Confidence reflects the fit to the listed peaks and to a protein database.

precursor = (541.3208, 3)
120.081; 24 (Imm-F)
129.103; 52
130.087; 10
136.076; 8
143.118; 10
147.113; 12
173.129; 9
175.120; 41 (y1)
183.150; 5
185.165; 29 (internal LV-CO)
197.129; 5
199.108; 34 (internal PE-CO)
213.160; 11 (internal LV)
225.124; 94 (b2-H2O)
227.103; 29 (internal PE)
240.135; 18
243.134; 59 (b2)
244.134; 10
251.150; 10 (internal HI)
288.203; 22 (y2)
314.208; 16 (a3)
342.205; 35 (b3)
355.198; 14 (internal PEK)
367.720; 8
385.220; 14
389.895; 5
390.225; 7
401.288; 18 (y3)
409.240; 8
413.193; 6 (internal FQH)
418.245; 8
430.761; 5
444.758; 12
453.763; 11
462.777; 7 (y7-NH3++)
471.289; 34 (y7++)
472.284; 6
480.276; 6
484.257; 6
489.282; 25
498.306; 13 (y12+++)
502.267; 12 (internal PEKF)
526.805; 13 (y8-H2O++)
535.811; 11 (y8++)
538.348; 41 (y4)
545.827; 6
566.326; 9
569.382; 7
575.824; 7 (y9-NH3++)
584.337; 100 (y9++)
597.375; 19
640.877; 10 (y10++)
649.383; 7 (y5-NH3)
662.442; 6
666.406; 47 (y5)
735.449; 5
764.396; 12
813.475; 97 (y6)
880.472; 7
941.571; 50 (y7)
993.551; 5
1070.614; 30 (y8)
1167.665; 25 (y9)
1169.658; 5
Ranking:
* [Acetyl]-SLVIPEKFQHILR (prob. 0.99)
Modified residues: acetylation on the N-terminus
Molecular formula: C76H124N20O19
Theoretical neutral mass: 1620.9352 Da
Backbone bonds with an ion: 12 of 12
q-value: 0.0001
Organism: Homo sapiens
Precursor neutral mass: 1620.941 Da
Stretches of unproven order: none

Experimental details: This one is from Homo sapiens. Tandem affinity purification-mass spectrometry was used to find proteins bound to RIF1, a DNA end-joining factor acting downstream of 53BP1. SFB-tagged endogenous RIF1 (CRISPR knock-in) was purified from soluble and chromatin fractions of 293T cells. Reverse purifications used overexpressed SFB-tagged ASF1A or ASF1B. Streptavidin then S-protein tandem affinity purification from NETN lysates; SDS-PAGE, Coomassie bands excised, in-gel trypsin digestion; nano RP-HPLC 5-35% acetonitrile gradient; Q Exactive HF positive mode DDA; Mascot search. Sample conditions: strain: HEK293T; material: cells; genotype: SFB tag knock-in at endogenous RIF1 N-terminus; treatment: bait: SFB-RIF1; extract: soluble fraction, tandem affinity purification. Peptides were generated by digestion with trypsin. Precursors were fragmented using HCD; instrument: Q Exactive HF.